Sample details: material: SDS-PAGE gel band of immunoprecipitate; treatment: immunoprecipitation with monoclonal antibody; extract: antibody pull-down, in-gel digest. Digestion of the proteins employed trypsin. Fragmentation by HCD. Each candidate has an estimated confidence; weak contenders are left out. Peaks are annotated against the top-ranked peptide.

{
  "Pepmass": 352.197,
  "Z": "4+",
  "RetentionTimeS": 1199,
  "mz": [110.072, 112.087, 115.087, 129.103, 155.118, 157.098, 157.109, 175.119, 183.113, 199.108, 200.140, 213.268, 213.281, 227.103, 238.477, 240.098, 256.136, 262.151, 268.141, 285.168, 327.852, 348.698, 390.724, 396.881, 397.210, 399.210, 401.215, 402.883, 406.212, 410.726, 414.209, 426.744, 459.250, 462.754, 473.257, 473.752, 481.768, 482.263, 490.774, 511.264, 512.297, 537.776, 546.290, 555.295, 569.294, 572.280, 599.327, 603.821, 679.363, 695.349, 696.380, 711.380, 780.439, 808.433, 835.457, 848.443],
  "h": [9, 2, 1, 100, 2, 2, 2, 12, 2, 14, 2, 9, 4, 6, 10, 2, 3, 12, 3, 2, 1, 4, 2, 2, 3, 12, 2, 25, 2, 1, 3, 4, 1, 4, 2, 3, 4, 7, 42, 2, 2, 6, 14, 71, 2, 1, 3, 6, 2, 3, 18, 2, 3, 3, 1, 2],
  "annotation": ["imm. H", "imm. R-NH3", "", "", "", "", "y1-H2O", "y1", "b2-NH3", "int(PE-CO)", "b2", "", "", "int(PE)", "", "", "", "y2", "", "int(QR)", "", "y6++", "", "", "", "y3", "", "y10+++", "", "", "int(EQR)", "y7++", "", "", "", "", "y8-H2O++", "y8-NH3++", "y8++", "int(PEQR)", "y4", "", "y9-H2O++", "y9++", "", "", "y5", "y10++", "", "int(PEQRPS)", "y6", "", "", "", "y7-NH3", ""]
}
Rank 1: AKPEQRPSLHSR [99%]
Formula: C59H100N22O18
Matched intensity: 61%
Source protein: Sterol regulatory element-binding protein 1 (SREBF1, P36956)
Observed mass: 1404.759 Da
Order not shown by the fragments: A1-K2